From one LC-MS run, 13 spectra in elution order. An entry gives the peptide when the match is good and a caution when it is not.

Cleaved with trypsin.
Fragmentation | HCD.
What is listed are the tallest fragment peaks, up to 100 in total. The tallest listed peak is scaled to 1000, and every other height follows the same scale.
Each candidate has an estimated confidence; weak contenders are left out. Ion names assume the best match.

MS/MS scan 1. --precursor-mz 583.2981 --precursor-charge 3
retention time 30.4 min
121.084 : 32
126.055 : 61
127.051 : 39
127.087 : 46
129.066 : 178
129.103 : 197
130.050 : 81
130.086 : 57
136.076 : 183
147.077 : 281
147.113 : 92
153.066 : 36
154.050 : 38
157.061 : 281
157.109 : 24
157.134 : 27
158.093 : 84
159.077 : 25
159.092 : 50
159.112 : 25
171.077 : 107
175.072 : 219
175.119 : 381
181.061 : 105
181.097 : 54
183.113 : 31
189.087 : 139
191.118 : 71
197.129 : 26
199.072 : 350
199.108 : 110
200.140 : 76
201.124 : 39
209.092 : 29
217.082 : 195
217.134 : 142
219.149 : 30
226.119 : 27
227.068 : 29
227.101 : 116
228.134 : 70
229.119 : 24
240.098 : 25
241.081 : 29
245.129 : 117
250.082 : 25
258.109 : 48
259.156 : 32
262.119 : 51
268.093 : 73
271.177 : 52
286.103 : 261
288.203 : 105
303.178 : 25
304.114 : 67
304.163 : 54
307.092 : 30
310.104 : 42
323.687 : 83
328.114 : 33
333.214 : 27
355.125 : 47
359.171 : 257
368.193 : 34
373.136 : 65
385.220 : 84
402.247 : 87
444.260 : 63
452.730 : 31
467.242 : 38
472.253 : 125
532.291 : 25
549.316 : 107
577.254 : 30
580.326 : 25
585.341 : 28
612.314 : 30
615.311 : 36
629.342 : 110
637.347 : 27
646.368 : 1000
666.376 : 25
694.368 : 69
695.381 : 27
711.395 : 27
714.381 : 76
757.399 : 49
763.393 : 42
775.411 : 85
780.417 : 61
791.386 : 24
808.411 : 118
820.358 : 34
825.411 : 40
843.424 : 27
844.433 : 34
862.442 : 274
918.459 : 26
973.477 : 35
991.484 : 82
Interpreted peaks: y1 +K 147.113; y3 +SV 333.214; y5 +EH[Oxidation] 615.311; y6 +V 714.381; y7 +E 843.424; b3 +RFY 467.242; b4 +L 580.326; b5 +G 637.347; b6 +G 694.368; b7 +N 808.411; y1-H2O 129.103; y1-NH3 130.086; y7-H2O 825.411; b7-NH3 791.386; a6 666.376; a7 780.417; Y immonium 136.076
First choice: RFYLGGNPEVEH[Oxidation]SVK [40%]

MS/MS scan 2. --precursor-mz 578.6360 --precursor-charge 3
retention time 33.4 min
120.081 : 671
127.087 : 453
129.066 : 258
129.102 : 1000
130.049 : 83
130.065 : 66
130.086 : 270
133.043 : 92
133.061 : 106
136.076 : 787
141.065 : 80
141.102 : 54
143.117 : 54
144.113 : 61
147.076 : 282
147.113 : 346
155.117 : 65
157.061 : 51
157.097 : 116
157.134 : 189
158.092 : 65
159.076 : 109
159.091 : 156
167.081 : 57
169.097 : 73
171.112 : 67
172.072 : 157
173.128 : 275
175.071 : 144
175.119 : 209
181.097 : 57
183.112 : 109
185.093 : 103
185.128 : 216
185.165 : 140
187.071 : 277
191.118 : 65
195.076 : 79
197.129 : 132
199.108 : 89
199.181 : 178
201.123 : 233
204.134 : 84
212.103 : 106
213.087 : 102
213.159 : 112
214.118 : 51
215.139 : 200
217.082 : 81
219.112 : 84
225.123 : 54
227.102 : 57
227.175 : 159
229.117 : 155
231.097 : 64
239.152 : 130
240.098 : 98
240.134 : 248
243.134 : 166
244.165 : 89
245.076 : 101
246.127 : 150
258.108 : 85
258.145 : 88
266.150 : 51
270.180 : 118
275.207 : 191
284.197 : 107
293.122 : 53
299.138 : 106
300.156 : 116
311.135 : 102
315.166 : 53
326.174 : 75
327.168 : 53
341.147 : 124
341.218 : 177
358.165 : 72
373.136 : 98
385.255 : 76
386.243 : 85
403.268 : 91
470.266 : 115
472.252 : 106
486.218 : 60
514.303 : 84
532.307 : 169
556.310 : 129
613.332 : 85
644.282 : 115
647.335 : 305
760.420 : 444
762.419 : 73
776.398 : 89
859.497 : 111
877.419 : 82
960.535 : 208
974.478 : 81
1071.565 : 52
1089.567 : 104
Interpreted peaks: y1 +K 147.113; y2 +K 275.207; y3 +Q 403.268; y4 +E 532.307; y5 +D 647.335; y6 +L 760.420; y8 +TV 960.535; b2 +SS 175.071; b9 974.478; y1-H2O 129.102; y1-NH3 130.086; y3-H2O 385.255; y3-NH3 386.243; y4-H2O 514.303; y4-NH3++ 258.145; y5-H2O++ 315.166; y9-H2O 1071.565; b2-H2O 157.061; b5-NH3++ 258.108; a2 147.076; internal-GEL 300.156; internal-DEQ 373.136; internal-LDEQ 486.218
First choice: SSK[Carbamyl]GELETVLDEQKK [85%]
Share of listed intensity explained: 30%

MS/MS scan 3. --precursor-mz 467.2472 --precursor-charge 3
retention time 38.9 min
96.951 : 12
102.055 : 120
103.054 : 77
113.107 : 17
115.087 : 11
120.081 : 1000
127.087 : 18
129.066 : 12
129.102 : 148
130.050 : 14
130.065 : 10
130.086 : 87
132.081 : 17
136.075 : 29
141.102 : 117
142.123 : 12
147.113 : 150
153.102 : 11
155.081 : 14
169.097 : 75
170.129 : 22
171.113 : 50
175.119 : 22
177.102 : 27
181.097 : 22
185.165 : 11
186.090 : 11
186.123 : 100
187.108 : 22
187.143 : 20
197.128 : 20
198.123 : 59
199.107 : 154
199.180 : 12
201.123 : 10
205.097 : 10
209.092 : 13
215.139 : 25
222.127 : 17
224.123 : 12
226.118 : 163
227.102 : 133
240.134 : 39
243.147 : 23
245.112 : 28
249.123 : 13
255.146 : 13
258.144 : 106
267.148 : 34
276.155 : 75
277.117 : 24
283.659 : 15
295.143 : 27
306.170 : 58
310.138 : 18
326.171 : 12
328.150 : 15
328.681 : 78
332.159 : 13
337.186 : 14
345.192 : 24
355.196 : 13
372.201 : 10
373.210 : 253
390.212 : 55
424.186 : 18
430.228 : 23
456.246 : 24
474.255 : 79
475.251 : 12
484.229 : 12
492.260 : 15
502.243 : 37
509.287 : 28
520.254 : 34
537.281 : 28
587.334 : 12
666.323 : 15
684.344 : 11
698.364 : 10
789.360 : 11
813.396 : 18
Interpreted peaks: y1 +K 147.113; y2 +E 276.155; y3 +P 373.210; y3++ 187.108; y4 +T 474.255; y5 +I 587.334; b2 +FG 205.097; b3 +K[Carbamidomethyl] 390.212; b4 +F 537.281; b5 +F 684.344; b6 +E 813.396; y1-H2O 129.102; y1-NH3 130.086; y2-H2O 258.144; y3-H2O 355.196; y4-H2O 456.246; y6-H2O 698.364; b3-H2O 372.201; b4-NH3 520.254; a2 177.102; a4 509.287; internal-TP-CO 171.113; internal-TP-H2O 181.097; internal-IT-CO 187.143; internal-IT-H2O 197.128; internal-TP 199.107; internal-PE-H2O 209.092; internal-IT 215.139; internal-PE 227.102; internal-GK[Carbamidomethyl] 243.147; internal-FE-CO 249.123; internal-FF-CO 267.148; internal-FE 277.117; internal-FF 295.143; internal-TPE-H2O 310.138; internal-TPE 328.150; internal-FFE 424.186; E immonium 102.055; F immonium 120.081
First choice: FGK[Carbamidomethyl]FFEITPEK [50%]; else [Carbamidomethyl]-FGKFFEITPEK [25%]
Same sequence; the site is what is uncertain.

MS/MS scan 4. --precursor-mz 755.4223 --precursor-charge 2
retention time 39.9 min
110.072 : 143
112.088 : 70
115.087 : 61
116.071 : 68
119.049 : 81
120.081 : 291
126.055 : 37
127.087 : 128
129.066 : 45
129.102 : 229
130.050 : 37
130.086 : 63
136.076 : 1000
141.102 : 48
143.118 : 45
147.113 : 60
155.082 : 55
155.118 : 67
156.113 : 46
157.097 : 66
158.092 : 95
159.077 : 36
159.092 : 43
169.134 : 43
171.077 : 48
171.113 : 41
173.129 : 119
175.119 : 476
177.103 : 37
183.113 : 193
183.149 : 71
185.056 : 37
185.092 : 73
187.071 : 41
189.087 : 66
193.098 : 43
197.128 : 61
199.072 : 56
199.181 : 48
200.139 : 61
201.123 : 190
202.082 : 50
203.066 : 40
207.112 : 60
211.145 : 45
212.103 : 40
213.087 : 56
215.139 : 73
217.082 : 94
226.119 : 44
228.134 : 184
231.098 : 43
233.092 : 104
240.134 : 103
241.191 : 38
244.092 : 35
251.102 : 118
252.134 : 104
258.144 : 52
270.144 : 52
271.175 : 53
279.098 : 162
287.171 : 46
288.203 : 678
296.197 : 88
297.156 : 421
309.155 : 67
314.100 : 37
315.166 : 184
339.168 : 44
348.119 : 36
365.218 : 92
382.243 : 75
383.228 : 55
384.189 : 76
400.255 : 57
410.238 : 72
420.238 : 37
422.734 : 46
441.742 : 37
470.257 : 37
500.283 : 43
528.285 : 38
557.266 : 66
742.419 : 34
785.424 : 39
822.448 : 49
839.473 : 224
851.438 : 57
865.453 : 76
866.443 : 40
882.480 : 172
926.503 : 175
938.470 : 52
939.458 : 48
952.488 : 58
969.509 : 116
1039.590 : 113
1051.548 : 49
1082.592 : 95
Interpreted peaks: y1 +R 175.119; y6 785.424; y7 +P 882.480; y7++ 441.742; y8 +S 969.509; y9 +I 1082.592; b3 +GGL 228.134; b4 +S 315.166; y1-NH3 158.092; y7-NH3 865.453; y8-NH3 952.488; b4-H2O 297.156; b5-H2O 410.238; a3 200.139; a4 287.171; internal-GLS-H2O 240.134; internal-GLS 258.144; R-NH3 immonium 112.088
First choice: GGLSIISPPEK[Carbamidomethyl]QAR [55%]; else GGLSIISPPE[Carbamidomethyl]KQAR [20%]
Same sequence; the site is what is uncertain.

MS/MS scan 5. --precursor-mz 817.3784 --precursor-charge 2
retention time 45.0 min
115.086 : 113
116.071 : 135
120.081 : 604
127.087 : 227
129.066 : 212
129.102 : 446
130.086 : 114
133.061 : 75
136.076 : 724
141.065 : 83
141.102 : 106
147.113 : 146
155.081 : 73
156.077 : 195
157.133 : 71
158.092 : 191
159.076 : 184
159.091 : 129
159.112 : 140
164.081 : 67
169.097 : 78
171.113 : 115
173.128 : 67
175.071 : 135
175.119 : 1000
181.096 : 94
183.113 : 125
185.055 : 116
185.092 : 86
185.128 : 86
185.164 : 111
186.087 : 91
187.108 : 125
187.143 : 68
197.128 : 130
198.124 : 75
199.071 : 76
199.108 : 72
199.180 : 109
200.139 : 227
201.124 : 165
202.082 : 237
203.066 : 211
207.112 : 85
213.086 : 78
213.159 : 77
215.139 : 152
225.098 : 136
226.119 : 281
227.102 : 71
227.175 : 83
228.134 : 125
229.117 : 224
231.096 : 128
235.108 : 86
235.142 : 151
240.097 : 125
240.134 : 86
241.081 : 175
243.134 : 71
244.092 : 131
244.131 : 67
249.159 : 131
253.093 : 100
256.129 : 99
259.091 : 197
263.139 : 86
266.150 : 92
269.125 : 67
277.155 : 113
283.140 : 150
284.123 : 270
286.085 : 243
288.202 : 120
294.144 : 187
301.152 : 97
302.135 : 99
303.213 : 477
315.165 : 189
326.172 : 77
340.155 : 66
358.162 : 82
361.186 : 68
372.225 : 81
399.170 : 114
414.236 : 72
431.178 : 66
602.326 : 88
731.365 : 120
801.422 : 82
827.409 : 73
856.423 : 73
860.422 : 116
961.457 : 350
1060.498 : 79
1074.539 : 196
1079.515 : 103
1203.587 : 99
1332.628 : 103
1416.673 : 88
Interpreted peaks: y1 +R 175.119; y2 +E[Carbamidomethyl] 361.186; y4 +QL 602.326; y5 +E 731.365; y7 +TE 961.457; y8 +I 1074.539; y9 +E 1203.587; y10 +E 1332.628; b2 +DS 203.066; b3 +V 302.135; b4 +E 431.178; y1-NH3 158.092; b2-H2O 185.055; b3-H2O 284.123; a2 175.071; internal-VEE 358.162
First choice: DSVEEITEEQLE[Carbamidomethyl]R [75%]

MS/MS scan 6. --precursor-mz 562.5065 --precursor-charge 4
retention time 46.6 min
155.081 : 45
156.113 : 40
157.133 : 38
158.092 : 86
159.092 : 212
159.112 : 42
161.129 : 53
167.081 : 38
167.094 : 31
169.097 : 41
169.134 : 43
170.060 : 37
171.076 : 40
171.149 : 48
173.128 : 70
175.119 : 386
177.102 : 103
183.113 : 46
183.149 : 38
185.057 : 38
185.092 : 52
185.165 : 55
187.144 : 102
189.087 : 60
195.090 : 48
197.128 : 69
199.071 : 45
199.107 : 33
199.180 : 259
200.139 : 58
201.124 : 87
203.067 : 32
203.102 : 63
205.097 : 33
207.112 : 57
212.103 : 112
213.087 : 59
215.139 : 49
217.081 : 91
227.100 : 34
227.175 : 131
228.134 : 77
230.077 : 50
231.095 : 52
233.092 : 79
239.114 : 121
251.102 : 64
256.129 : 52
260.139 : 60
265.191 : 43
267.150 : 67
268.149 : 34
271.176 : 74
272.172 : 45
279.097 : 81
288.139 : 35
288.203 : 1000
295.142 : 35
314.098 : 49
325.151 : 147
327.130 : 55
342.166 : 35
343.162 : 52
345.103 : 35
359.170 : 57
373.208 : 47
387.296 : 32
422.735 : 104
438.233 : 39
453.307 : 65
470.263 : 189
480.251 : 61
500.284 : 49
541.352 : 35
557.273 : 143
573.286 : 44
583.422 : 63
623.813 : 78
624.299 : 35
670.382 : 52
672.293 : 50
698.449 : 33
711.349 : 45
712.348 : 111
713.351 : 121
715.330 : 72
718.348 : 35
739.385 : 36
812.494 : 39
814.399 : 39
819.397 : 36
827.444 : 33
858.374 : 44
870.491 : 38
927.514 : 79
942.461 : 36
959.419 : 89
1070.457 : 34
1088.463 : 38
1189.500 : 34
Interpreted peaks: y1 +R 175.119; y2 +L 288.203; y4 +PD 500.284; y7++ +STR 422.735; y8++ +D 480.251; y9++ +W 573.286; y10++ +T 623.813; b2 +YD 279.097; y1-NH3 158.092; y2-NH3 271.176; y7-NH3 827.444; y8-NH3 942.461; a2 251.102; W immonium 159.092
First choice: YDSEAGFTETWDSTRPDLR at M+1 [90%]
Share of listed intensity explained: 31%

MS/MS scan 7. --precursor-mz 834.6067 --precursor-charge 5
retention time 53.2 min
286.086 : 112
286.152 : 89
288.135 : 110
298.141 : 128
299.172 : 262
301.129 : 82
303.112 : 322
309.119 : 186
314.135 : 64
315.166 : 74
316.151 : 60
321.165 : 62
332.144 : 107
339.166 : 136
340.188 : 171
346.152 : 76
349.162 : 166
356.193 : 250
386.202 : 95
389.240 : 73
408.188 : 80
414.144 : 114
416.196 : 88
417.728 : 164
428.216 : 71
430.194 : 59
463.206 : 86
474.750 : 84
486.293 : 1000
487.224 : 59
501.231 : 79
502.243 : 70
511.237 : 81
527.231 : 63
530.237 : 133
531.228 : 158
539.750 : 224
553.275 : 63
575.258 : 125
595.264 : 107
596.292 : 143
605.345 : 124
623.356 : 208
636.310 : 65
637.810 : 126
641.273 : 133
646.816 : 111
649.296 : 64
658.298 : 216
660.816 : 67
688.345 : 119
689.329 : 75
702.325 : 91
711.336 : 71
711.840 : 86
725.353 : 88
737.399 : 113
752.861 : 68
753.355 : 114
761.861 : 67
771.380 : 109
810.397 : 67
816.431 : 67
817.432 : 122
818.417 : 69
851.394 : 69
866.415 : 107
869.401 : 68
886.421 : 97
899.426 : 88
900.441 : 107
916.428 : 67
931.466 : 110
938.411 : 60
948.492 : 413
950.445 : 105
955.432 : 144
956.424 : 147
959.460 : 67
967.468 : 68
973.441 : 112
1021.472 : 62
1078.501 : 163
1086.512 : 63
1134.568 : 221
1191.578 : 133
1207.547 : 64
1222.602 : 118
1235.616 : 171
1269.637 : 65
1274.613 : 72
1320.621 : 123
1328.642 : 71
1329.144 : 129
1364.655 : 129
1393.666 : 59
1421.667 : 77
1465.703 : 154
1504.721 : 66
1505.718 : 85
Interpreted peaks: y3 +ELK 389.240; y4 +P 486.293; y5 +H 623.356; y6 +N 737.399; y7++ +P 417.728; y8 +N 948.492; y8++ 474.750; y9 +W 1134.568; y10 +T 1235.616; y11 +E 1364.655; y12 +T 1465.703; y14++ +GL 818.417; y21++ 1222.602; y23++ +PD 1328.642; b3 +LNQ 356.193; b4 +C[Propionamide] 530.237; b5 +Q 658.298; b6 +L 771.380; b8 +DS 973.441; y5-H2O 605.345; y7-H2O 816.431; y8-NH3 931.466; b3-NH3 339.166; b5-NH3 641.273; b8-H2O 955.432; b8-NH3 956.424; a4 502.243; internal-TW 288.135; internal-LDS-H2O 298.141; internal-INA 299.172; internal-WN 301.129; internal-QC[Propionamide] 303.112; internal-TET-H2O 314.135; internal-SIN 315.166; internal-LDS 316.151; internal-TET 332.144; internal-LEP 340.188; internal-PNH 349.162; internal-SINA 386.202; internal-C[Propionamide]QL 416.196; internal-NALE 428.216; internal-DSIN 430.194; internal-NPNH 463.206; internal-PNHPE 575.258; internal-PNHPEL 688.345; y23++ 13C 1329.144
First choice: LNQC[Propionamide]QLDSINALEPDHRVESEAGLTETWNPNHPELK [75%]

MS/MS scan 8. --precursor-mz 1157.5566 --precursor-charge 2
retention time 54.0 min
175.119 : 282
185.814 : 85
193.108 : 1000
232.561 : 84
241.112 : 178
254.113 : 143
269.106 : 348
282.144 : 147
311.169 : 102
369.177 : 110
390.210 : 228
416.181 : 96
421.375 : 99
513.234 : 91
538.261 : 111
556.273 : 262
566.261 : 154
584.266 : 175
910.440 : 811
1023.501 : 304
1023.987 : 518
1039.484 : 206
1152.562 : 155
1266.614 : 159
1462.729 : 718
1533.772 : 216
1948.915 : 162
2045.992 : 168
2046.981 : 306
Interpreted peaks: y1 +R 175.119; y4 +SAG 390.210; y8 910.440; y9 +E 1039.484; y10 +L 1152.562; y11 +N 1266.614; y13 +PV 1462.729; y14 +A 1533.772; y20 2045.992; y20++ 1023.501; b2 +HM 269.106; a2 241.112; internal-PPS 282.144; internal-PVN 311.169; internal-PPSS 369.177; internal-PSSGS 416.181; internal-PPSSGS 513.234; y20 13C 2046.981
First choice: HMPPSSGSAPVNLEPFFESAGR [90%]
Share of listed intensity explained: 62%

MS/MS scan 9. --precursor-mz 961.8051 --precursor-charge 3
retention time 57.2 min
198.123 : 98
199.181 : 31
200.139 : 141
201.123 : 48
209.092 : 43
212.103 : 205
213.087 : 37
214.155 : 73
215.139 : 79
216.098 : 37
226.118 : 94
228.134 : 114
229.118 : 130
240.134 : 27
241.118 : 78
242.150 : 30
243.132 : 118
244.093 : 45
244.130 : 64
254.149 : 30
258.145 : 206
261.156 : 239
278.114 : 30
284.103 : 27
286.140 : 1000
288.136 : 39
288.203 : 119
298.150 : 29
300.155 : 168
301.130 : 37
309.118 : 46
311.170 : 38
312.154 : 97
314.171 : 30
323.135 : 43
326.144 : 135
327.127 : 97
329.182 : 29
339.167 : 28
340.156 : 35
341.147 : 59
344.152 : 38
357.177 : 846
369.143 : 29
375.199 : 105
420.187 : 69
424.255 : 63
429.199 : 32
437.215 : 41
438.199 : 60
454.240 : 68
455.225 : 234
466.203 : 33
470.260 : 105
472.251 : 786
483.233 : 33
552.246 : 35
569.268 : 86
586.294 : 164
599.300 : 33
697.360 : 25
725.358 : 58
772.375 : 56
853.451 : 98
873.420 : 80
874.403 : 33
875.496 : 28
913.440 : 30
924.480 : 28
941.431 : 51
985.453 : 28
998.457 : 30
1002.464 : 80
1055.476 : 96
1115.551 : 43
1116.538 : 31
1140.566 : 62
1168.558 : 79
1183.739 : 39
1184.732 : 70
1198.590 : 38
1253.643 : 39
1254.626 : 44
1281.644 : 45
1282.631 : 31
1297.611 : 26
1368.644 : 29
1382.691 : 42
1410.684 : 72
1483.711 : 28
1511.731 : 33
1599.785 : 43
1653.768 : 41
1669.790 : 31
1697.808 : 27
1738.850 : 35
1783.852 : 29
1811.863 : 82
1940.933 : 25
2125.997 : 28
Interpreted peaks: no ion series assigned
First choice: unknown

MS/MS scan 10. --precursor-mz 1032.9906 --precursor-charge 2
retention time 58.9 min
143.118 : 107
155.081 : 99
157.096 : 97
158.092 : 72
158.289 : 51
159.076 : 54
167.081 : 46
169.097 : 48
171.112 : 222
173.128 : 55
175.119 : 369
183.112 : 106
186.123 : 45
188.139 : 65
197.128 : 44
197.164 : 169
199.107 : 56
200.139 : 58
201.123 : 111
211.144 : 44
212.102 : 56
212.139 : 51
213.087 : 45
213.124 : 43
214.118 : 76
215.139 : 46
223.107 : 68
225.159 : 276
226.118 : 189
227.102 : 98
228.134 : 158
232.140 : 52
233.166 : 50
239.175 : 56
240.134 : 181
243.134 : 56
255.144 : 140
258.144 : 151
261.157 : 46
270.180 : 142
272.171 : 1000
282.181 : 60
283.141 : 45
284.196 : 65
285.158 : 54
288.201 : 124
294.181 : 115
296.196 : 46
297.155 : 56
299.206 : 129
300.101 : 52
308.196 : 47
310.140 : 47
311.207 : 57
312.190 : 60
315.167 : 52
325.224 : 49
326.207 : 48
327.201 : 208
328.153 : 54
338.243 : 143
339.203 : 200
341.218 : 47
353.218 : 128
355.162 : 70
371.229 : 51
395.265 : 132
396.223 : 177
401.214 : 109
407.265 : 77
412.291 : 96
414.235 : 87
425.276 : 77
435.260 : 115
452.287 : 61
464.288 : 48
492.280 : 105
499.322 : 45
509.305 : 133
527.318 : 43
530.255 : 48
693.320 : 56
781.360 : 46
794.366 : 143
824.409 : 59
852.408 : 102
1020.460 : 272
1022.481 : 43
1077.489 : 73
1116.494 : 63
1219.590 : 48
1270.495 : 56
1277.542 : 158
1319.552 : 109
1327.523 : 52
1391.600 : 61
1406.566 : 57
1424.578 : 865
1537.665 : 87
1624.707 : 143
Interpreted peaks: y1 +R 175.119; y2 +P 272.171; y3 +E 401.214; y4 +E 530.255; y5 +Y 693.320; y6 +T 794.366; y8 +PE[Carbamidomethyl] 1077.489; y11 +PGC[Carbamidomethyl] 1391.600; b2 +GV 157.096; b3 +L 270.180; b4 +G 327.201; b6 +LS 527.318; y1-NH3 158.092; y2-NH3 255.144; b6-H2O 509.305; a4 299.206; a6 499.322; internal-GLS-H2O 240.134; internal-GLS 258.144; internal-LGL 284.196; internal-LGLS 371.229
First choice: GVLGLSFPGC[Carbamidomethyl]PE[Carbamidomethyl]TYEEPR [50%]

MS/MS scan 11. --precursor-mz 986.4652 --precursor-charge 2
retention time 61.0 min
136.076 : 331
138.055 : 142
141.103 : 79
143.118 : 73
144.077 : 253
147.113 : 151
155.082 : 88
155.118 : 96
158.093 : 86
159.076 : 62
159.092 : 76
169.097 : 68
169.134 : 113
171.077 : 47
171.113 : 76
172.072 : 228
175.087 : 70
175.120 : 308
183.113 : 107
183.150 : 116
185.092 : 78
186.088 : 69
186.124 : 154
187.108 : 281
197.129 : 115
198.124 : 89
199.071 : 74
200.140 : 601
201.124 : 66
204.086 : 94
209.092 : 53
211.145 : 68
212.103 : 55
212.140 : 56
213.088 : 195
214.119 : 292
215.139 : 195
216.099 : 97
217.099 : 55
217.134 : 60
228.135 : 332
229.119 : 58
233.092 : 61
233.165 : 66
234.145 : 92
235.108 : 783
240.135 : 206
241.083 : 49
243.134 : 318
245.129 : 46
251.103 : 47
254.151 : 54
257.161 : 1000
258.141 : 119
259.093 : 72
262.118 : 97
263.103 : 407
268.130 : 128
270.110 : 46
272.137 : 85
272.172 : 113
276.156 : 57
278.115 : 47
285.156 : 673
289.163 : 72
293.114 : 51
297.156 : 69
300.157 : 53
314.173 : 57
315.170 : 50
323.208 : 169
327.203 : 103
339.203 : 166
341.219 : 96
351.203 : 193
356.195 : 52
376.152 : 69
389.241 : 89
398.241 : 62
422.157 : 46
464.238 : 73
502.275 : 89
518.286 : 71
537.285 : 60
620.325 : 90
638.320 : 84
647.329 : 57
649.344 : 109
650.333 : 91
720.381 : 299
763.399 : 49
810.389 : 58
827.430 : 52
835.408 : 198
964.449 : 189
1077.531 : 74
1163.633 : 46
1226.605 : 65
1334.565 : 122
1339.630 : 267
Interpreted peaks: y1 +K 147.113; y2 +E 276.156; y3 +I 389.241; y4 +E 518.286; y5 +E 647.329; y6 +Y 810.389; b1 +[Carbamidomethyl]-N 172.072; b2 +I 285.156; b3 +L 398.241; b2-NH3 268.130; a1 144.077; a2 257.161; internal-LEA 314.173; internal-YEE 422.157; Y immonium 136.076
First choice: [Carbamidomethyl]-NILEASFNTDYEEIEK [70%]

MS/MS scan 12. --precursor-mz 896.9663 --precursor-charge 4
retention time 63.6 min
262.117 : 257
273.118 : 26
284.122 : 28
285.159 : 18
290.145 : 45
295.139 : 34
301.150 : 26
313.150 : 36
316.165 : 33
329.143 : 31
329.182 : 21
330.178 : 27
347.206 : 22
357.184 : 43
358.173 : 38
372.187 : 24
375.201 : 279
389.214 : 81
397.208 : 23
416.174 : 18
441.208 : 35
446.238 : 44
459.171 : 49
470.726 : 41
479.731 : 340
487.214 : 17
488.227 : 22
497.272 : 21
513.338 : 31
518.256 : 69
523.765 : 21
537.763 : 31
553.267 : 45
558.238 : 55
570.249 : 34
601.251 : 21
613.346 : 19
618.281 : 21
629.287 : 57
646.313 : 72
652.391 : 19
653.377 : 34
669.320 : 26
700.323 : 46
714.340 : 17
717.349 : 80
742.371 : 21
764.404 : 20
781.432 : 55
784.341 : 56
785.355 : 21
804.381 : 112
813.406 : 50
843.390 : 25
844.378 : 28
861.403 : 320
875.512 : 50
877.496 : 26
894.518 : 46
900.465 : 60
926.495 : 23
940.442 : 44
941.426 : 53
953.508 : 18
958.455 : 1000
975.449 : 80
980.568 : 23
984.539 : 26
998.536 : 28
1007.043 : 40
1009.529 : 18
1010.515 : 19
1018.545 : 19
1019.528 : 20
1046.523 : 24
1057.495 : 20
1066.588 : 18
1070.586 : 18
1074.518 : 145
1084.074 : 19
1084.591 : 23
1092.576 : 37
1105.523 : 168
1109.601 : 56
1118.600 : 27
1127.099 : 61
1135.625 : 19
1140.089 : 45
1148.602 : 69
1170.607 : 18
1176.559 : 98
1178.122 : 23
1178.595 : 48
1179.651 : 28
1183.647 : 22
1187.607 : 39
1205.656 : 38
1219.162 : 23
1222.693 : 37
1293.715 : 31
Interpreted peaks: y2 +DR 290.145; y3 +V 389.214; y4 +E 518.256; y5 +Q 646.313; y6 +A 717.349; y7 +S 804.381; y9 +PG 958.455; y9++ 479.731; y10 +F 1105.523; y10++ 553.267; y11 +A 1176.559; b2 +NF 262.117; b3 +L 375.201; b4 +A 446.238; b6 +GD 618.281; b8 +KD 861.403; b9 +N 975.449; b9++ 488.227; b10 +V 1074.518; b10++ 537.763; b11 +I 1187.607; b16++ 900.465; b18++ +PV 998.536; b19++ +K[Carbamyl] 1084.074; b20++ +E 1148.602; y2-NH3 273.118; y3-NH3 372.187; y5-NH3 629.287; y6-NH3 700.323; y9-H2O 940.442; y9-NH3 941.426; y9-H2O++ 470.726; b3-NH3 358.173; b8-H2O 843.390; b8-NH3 844.378; b10-NH3 1057.495; b20-NH3++ 1140.089; a3 347.206; a10 1046.523; internal-K[Carbamyl]E 301.150; internal-PGSA 313.150; internal-AFP 316.165; internal-DNV 329.143; internal-ISQ 329.182; internal-GDKD 416.174; internal-PGSAQ 441.208; internal-PVK[Carbamyl]E 497.272; internal-PGSAQE 570.249
First choice: NFLAGDKDNVISQIQRPVK[Carbamyl]ELAFPGSAQEVDR [85%]
Share of listed intensity explained: 73%

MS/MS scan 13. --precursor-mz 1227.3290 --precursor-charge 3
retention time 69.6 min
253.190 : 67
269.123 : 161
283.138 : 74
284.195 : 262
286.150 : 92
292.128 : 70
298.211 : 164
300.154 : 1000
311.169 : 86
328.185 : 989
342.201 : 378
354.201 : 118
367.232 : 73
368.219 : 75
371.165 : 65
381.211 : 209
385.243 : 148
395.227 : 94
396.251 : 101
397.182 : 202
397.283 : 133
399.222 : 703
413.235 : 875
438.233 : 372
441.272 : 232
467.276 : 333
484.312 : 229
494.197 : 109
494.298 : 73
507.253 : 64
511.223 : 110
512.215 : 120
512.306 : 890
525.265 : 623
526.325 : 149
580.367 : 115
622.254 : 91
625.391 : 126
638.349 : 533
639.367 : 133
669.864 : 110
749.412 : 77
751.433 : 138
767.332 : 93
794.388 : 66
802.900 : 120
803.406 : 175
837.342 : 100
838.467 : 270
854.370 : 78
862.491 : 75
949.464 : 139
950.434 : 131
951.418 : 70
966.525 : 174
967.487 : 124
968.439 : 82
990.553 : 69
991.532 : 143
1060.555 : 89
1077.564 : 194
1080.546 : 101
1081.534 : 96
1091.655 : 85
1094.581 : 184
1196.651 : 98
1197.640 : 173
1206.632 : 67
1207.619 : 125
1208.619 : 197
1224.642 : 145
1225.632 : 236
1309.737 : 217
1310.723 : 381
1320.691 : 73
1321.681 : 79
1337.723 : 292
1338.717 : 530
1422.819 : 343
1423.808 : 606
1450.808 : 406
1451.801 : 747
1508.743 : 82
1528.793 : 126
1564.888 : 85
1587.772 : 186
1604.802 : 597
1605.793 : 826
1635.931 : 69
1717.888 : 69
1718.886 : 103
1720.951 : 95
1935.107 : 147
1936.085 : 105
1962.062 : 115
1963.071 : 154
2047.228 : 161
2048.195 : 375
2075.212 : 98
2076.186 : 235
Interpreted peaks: y3 +FSK 381.211; y4 +G 438.233; y5 +S 525.265; y6 +L 638.349; y7 +I 751.433; y8 +S 838.467; y9 +Q 966.525; y10 +Q 1094.581; y11 +N 1208.619; y15 1604.802; y15++ 802.900; y16 +L 1717.888; b3 +VLD 328.185; b4 +L 441.272; b5 +A 512.306; b6 +I 625.391; b10 1091.655; b19 2076.186; y5-H2O 507.253; y6-NH3++ 311.169; y10-NH3 1077.564; y15-NH3 1587.772; y15-NH3++ 794.388; b5-H2O 494.298; a5 484.312; a19 2048.195; internal-PGN 269.123; internal-PGQ 283.138; internal-SGF 292.128; internal-LAI 298.211; internal-DLA 300.154; internal-LDL 342.201; internal-QNQ 371.165; internal-PGNQ 397.182; internal-LDLA 413.235; internal-PGNQN 511.223; y15++ 13C 803.406; y15 13C 1605.793; y16 13C 1718.886
First choice: VLDLAIPVNRPGQIQ[Deamidated]SFLLPGNQNQQSILSGFSK [45%]; else VLDLAIPVNRPGQ[Deamidated]IQSFLLPGNQNQQSILSGFSK [30%]
Same sequence; the site is what is uncertain.